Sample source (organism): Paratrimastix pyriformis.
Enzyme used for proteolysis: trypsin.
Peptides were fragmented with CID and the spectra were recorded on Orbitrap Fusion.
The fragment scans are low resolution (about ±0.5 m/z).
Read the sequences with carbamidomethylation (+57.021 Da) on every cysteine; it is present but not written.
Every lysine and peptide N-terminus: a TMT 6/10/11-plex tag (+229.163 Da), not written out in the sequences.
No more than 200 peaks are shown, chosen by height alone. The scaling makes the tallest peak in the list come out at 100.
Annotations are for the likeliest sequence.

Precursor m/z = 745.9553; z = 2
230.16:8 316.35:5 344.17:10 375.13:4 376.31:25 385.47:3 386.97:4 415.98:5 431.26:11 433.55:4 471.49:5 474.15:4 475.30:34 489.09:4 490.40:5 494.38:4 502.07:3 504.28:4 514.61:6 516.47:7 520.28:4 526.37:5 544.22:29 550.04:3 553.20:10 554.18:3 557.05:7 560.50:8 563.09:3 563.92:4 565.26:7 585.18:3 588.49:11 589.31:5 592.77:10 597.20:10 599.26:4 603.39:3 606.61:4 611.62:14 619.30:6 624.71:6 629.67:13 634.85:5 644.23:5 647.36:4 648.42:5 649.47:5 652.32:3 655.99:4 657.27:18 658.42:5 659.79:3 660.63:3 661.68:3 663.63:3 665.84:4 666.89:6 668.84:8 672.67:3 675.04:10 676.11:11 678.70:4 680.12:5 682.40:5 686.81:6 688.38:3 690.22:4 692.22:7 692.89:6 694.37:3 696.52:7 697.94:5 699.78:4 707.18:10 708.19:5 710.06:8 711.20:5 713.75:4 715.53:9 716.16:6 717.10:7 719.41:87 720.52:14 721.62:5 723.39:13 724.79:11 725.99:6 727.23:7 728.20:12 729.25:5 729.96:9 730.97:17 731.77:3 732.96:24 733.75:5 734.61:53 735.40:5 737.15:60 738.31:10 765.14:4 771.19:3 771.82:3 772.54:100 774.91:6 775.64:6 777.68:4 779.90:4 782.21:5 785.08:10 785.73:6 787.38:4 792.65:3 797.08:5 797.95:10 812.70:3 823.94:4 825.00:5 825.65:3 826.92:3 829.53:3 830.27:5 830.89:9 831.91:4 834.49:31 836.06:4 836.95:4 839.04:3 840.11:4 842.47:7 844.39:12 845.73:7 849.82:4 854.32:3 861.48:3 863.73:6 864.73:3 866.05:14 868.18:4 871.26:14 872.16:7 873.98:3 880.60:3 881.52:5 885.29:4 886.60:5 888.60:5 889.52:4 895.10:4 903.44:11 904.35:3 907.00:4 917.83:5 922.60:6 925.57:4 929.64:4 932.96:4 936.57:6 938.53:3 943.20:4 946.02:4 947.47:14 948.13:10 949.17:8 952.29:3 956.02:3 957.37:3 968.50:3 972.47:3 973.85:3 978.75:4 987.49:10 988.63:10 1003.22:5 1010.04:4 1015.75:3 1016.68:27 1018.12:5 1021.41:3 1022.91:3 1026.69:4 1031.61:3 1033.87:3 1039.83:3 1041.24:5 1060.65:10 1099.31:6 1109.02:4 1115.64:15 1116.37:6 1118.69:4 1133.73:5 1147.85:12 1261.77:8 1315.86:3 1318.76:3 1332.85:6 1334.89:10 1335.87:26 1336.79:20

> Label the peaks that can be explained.
y(1) +K (376.31) | y(2) +V (475.30) | y(3) +I (588.49) | y(4) +M (719.41) | y(5) +D (834.49) | y(6) +I (947.47) | y(7) +L (1060.65) | y(8) +S (1147.85) | b(1) +N (344.17) | b(2) +S (431.26) | b(3) +L (544.22) | b(4) +I (657.27) | b(5) +D (772.54) | b(6) +M (903.44) | b(7) +I (1016.68) | b(8) +V (1115.64) | b(3)-H2O (526.37) | p-H2O++ (737.15) | y(3) M+1 (589.31) | b(4) M+1 (658.42) | y(4) M+1 (720.52) | b(6) M+1 (904.35)

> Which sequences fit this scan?
NSLIDMIVK, 99%

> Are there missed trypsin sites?
Count: 0.

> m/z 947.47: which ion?
The ion at m/z 947.47 is y(6), corresponding to the last 6 residues (IDMIVK), charge 1+.

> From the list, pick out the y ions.
y1, y2, y3, y4, y5, y6, y7 and y8.